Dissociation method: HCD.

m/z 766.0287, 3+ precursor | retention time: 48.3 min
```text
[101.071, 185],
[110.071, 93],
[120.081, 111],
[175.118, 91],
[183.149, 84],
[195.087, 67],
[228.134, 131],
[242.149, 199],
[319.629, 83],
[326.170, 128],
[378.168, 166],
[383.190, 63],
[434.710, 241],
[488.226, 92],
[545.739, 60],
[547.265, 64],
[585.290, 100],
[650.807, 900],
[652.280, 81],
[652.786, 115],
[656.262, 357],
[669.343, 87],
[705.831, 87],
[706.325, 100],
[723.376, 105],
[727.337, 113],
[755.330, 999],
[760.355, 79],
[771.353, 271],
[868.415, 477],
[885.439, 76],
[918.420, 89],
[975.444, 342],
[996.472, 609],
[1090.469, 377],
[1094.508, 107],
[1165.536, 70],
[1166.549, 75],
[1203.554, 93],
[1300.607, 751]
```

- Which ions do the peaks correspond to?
    101.071 imm Q
  110.071 imm H
  120.081 imm F
  175.118 y1
  195.087 b2
  242.149 internal-LQ
  319.629 b7-18(2+)
  326.170 internal-PLD
  378.168 b8(2+)
  383.190 internal-PLDG
  434.710 b9(2+)
  488.226 y8(2+)
  545.739 y9(2+)
  547.265 b11(2+)
  585.290 y4
  650.807 y11(2+)
  656.262 b7
  705.831 y12-18(2+)
  706.325 y12-17(2+)
  727.337 a8
  755.330 b8
  760.355 p-17(3+)
  771.353 y6
  868.415 b9
  918.420 y7
  975.444 y8
  996.472 b10
  1090.469 y9
  1203.554 y10
  1300.607 y11

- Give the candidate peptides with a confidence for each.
  HGESSTGVLQPLDGFGELC[Carbamidomethyl]HR
Reliability: 99%

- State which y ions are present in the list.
  y1, y4, y6, y7, y8, y9, y10 and y11.

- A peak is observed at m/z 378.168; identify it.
  m/z 378.168 is labelled b8(2+), which refers to the first 8 residues (HGESSTGV), charge 2+.

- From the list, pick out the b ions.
  b2, b7, b8, b9, b10 and b11.